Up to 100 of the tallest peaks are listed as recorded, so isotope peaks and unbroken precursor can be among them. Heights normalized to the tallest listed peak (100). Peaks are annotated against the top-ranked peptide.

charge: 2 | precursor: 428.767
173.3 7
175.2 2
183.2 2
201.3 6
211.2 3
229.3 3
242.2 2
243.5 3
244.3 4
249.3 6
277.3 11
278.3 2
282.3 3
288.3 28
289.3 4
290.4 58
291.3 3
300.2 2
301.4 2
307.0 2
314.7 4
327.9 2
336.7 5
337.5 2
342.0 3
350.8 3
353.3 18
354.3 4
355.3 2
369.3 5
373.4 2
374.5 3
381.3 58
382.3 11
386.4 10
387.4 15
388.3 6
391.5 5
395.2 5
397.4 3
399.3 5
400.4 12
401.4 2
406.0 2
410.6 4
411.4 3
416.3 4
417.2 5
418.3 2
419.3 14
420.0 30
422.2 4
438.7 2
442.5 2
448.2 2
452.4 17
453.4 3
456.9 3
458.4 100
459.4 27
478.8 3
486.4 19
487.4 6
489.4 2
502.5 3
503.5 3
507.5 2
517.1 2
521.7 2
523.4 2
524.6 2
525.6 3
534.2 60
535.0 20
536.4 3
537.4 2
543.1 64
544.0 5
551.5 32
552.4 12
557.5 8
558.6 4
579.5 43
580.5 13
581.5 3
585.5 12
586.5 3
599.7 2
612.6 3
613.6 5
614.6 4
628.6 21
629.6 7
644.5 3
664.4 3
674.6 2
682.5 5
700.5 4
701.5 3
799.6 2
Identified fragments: 175.2 y1 +R, 288.3 y2 +L, 387.4 y3 +V, 458.4 y4 +A, 557.5 y5 +V, 628.6 y6 +A, 229.3 b2 +EV, 300.2 b3 +A, 399.3 b4 +V, 682.5 b7 +AVL, 211.2 b2-18, 282.3 b3-18, 381.3 b4-18, 452.4 b5-18, 551.5 b6-18, 201.3 a2, 420.0 prec-18^2, 382.3 b4-18 iso1, 453.4 b5-18 iso1, 459.4 y4 iso1, 552.4 b6-18 iso1, 558.6 y5 iso1, 629.6 y6 iso1
Likeliest peptide: EVAVAVLR
Conf.: near certain, 99%
Modifications: none
Calculated monoisotopic mass: 855.5178 Da
Cleavages seen: 6 of 7
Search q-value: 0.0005
Neutral mass: 855.519 Da

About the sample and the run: Source organism: Selaginella moellendorffii. Sample conditions: run type: fraction series; material: green tissue; extract: native protein extract, size exclusion chromatography; fraction: SEC fraction 20. Enzymatic digestion was performed using trypsin. Instrument of acquisition: Orbitrap Fusion Lumos. Fragment m/z values are accurate only to about 0.5.